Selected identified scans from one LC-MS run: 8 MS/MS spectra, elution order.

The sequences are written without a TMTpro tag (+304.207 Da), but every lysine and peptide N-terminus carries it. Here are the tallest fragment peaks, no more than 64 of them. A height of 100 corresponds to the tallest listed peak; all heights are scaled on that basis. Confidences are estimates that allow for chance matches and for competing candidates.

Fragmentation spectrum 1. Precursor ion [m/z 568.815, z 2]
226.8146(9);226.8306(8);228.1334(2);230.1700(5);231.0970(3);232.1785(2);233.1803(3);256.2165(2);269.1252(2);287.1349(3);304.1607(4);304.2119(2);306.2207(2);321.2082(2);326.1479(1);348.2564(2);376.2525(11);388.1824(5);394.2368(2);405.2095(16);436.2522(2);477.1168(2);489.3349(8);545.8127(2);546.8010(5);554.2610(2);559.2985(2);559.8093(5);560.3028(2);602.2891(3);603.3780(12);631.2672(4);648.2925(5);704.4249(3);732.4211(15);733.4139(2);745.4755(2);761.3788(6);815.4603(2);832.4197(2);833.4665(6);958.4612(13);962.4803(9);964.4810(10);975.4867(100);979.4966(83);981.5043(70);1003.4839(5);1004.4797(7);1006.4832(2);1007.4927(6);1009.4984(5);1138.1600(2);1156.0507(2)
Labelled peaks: 287.13: y2-NH3, 304.16: y2, 348.26: a1, 376.25: b1, 388.18: y3-NH3, 405.21: y3, 489.33: b2, 559.81: prec-H2O++, 560.30: prec-NH3++, 603.38: b3, 631.27: y5-NH3, 648.29: y5, 704.42: a4, 732.42: b4, 761.38: y6, 815.46: b5-H2O, 833.47: b5
Top candidate: AINETER (0.99)
PTMs: only the fixed ones
Calculated mass: 1135.6158 Da
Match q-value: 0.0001
Taxon: Bdellovibrio bacteriovorus

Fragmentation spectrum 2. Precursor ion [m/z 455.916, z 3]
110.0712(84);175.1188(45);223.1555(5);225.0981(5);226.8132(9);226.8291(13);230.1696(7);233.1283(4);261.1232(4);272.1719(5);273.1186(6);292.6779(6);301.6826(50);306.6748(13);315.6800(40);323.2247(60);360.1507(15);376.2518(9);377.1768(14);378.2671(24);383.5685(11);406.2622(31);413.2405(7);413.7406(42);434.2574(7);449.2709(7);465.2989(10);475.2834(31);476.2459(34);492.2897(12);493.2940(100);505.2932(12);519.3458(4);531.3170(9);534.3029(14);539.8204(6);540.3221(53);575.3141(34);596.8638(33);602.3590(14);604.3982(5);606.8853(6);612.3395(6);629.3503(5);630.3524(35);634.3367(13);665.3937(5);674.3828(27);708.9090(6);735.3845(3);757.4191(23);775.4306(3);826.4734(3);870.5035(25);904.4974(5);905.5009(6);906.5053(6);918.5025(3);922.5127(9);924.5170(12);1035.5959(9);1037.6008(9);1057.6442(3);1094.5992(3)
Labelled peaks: 175.12: y1, 272.17: y2, 376.25: b1, 505.29: b2, 534.30: y4, 634.34: b3, 735.38: b4
Top candidate: AEETPYVPR (0.90)
PTMs: only the fixed ones
Calculated mass: 1364.7261 Da
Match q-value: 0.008
Taxon: Bdellovibrio bacteriovorus

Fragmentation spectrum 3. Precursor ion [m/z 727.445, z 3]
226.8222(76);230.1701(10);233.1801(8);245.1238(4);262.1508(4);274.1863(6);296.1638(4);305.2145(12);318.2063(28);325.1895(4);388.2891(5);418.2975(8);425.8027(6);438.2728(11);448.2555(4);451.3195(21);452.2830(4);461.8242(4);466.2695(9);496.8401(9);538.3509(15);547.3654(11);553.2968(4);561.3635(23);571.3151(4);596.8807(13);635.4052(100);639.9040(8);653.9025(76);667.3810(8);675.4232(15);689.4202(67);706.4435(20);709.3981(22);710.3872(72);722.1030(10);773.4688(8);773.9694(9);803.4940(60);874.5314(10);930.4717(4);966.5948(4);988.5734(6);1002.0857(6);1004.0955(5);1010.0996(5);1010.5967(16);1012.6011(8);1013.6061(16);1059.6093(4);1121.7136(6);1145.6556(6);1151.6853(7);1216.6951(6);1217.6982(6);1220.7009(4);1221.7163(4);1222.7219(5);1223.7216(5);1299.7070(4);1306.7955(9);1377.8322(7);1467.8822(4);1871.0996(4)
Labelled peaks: 305.21: tag ion, 318.21: y3++, 418.30: b1, 425.80: b2++, 451.32: y1, 496.84: b4++, 538.35: y2, 561.36: b5++, 596.88: b6++, 635.41: y3, 653.90: b7++, 689.42: b8++, 706.44: y4, 773.47: b10++, 773.97: b10++ iso1, 803.49: y5, 874.53: y6, 988.57: y7, 1059.61: y8, 1121.71: b5, 1306.80: b7, 1377.83: b8
Top candidate: LKAAEANAPAPSK (0.99)
PTMs: only the fixed ones
Calculated mass: 2179.3146 Da
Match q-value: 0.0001
Taxon: Bdellovibrio bacteriovorus

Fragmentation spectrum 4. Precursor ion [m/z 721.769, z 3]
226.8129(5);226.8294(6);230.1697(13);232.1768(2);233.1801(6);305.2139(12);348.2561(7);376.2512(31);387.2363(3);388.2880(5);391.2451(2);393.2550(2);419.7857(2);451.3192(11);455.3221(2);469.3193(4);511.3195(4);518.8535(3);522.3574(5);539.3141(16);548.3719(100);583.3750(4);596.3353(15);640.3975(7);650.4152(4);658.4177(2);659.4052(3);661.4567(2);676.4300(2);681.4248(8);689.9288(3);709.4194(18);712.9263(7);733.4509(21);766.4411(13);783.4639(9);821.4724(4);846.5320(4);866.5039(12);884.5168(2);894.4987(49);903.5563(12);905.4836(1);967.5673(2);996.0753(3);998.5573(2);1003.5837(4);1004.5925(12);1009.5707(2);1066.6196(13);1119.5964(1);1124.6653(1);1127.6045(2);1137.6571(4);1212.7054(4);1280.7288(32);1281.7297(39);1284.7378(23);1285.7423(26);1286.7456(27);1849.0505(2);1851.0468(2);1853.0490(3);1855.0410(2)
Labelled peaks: 305.21: tag ion, 419.79: b2++, 451.32: y1, 469.32: b3++, 518.85: b4++, 522.36: y2, 583.38: b5++, 640.40: b6++, 650.42: y3, 712.93: b7-H2O++, 821.47: b9++, 884.52: y5, 998.56: y6, 1127.60: y7
Top candidate: TKVVENYAQAK (0.90)
PTMs: only the fixed ones
Calculated mass: 2162.2881 Da
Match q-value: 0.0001
Taxon: Bdellovibrio bacteriovorus
Looks chimeric with: AYGLGQPK/2 at m/z 721.44, with 539.31: b2, 548.37: y2, 596.34: b3, 676.43: y3, 709.42: b4, 733.45: y4, 766.44: b5, 846.53: y5, 894.50: b6, 903.56: y6, 1066.62: y7

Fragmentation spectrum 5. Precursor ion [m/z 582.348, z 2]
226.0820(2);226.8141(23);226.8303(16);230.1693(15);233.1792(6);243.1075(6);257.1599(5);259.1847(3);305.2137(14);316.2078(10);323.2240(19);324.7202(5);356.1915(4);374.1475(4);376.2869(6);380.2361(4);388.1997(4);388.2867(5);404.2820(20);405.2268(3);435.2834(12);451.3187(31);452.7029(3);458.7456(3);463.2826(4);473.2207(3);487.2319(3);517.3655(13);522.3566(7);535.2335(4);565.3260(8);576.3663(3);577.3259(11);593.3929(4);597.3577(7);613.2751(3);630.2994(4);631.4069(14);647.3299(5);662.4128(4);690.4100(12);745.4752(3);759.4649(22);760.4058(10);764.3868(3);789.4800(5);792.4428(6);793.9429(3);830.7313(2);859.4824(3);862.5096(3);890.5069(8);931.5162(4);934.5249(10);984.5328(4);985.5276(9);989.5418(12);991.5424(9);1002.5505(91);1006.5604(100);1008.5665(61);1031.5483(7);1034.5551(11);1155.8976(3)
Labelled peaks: 257.16: y2-NH3, 305.21: tag ion, 376.29: a1, 388.20: y3-NH3, 404.28: b1, 405.23: y3, 517.37: b2, 630.30: y5-NH3, 631.41: b3, 647.33: y5, 759.46: b4, 760.41: y6, 862.51: a5, 890.51: b5
Top candidate: VLNQMVR (0.98)
PTMs: only the fixed ones
Calculated mass: 1162.6817 Da
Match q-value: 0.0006
Taxon: Bdellovibrio bacteriovorus

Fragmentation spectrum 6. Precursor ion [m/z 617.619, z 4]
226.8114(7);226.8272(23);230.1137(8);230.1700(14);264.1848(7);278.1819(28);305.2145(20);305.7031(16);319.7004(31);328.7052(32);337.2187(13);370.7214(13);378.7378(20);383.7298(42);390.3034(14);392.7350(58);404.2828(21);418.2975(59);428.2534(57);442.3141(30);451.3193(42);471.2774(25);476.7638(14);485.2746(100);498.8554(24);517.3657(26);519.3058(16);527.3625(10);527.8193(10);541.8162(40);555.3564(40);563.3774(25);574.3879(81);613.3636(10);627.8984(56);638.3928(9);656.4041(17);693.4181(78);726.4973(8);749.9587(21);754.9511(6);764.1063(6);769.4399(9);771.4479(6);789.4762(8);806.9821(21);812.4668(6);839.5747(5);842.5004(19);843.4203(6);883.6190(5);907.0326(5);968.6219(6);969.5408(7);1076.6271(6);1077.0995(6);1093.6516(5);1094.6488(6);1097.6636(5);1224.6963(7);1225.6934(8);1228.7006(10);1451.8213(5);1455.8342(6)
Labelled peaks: 230.11: internal TQ, 278.18: b2++, 305.21: tag ion, 319.70: b3-H2O++, 328.71: b3++, 383.73: b4-H2O++, 390.30: a1, 392.74: b4++, 418.30: b1, 428.25: b5++, 442.31: y2++, 451.32: y1, 476.76: b6-NH3++, 485.27: b6++, 498.86: y3++, 527.36: a2, 541.82: b7++, 555.36: b2, 563.38: y4++, 613.36: prec-NH3++++, 627.90: y5++, 638.39: b3-H2O, 656.40: b3, 693.42: y6++, 749.96: y7++, 806.98: y8++, 842.50: y9++, 883.62: y2, 969.54: b6
Top candidate: LHTQANLMEEIKK (0.99)
PTMs: only the fixed ones
Calculated mass: 2466.4450 Da
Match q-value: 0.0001
Taxon: Bdellovibrio bacteriovorus

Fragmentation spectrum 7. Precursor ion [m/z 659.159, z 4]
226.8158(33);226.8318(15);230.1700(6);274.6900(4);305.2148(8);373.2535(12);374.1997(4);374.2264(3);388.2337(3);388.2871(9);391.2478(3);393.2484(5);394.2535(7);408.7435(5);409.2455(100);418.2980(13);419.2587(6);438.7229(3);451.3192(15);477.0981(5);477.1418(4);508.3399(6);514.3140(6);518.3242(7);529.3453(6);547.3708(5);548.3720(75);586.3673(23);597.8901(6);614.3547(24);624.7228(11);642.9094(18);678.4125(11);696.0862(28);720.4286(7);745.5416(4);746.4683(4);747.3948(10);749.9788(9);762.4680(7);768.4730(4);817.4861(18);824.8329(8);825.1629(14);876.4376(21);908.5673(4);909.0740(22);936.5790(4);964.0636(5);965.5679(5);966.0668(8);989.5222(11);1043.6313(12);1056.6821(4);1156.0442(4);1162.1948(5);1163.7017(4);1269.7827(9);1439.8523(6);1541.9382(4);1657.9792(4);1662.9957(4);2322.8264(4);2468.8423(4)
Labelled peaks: 274.69: y2++, 305.21: tag ion, 409.25: b4++, 451.32: y1, 514.31: b6++, 548.37: y2, 597.89: y5++, 614.35: b8++, 624.72: b11+++, 696.09: b13+++, 720.43: b10++, 746.47: internal VKVD, 762.47: y4, 817.49: b4, 909.07: y11++, 936.58: b11++, 1043.63: b13++, 1439.85: b10
Top candidate: RLQDPLAELVKVDPK (0.98)
PTMs: only the fixed ones
Calculated mass: 2632.6098 Da
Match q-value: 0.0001
Taxon: Bdellovibrio bacteriovorus

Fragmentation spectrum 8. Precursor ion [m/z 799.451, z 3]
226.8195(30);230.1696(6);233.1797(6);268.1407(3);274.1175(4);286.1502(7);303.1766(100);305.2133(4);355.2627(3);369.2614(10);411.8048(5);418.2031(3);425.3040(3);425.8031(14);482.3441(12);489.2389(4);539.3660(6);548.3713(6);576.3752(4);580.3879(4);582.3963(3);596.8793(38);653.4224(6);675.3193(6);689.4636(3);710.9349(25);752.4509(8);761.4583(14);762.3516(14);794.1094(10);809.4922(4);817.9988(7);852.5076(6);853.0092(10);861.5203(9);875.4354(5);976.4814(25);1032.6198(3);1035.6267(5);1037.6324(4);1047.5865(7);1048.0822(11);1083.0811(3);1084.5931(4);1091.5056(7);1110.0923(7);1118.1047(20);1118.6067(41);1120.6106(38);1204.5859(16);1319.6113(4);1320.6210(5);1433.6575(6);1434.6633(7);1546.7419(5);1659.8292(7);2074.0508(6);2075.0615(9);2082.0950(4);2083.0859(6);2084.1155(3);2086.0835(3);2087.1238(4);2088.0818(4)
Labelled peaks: 274.12: internal SW, 286.15: y2-NH3, 303.18: y2, 305.21: tag ion, 369.26: b1++, 418.20: y3, 425.80: b2++, 482.34: b3++, 489.24: y4, 539.37: b4++, 596.88: b5++, 653.42: b6++, 675.32: y5, 710.93: b7++, 752.45: b8-H2O++, 761.46: b8++, 762.35: y6, 809.49: b9-NH3++, 818.00: b9++, 852.51: b10-H2O++, 853.01: b10-NH3++, 861.52: b10++, 875.44: y7, 976.48: y8, 1047.59: b13++, 1048.08: b13++ iso1, 1091.51: y9, 1204.59: y10, 1319.61: y11, 1320.62: y11 iso1, 1433.66: y12, 1434.66: y12 iso1, 1546.74: y13, 1659.83: y14
Top candidate: KLLNDLDTLSWADQR (0.99)
PTMs: only the fixed ones
Calculated mass: 2395.3357 Da
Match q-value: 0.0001
Taxon: Bdellovibrio bacteriovorus

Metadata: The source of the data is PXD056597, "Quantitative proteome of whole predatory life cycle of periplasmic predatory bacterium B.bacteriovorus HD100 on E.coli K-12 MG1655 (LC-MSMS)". Sampled organism(s): Bdellovibrio bacteriovorus HD100. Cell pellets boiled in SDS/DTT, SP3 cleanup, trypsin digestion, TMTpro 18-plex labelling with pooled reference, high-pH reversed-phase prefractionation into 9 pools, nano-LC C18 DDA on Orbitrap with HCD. The protease here was trypsin. These spectra were measured on Orbitrap Fusion Lumos.